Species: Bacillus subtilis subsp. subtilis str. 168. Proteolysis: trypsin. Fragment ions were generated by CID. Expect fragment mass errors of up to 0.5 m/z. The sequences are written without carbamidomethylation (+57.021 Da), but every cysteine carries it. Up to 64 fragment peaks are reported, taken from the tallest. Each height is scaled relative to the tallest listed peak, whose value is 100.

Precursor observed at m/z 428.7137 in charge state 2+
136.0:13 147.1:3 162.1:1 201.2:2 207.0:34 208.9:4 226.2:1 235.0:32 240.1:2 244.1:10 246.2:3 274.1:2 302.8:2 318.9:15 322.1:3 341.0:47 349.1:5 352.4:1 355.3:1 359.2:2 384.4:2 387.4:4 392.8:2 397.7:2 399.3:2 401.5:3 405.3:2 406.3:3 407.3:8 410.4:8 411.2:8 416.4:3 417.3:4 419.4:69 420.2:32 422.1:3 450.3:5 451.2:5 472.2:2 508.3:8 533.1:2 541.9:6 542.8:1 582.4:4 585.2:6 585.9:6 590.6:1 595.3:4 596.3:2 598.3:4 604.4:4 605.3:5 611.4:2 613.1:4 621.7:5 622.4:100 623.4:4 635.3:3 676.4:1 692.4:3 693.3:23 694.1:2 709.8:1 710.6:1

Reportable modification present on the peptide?
No modification to report.

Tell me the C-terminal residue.
K, that is, lysine.

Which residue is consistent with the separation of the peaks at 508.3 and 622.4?
The two peaks differ by 114.1; this matches asparagine (N), residue mass 114.0.

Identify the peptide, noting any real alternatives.
YANTYPK
Confidence: high, 99%

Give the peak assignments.
- 147.1: y1
- 244.1: y2
- 407.3: y3
- 508.3: y4
- 622.4: y5
- 693.3: y6
- 235.0: b2
- 349.1: b3
- 450.3: b4
- 605.3: y5-NH3
- 595.3: b5-H2O
- 692.4: b6-H2O
- 207.0: a2
- 419.4: precursor-H2O++
- 623.4: y5 M+1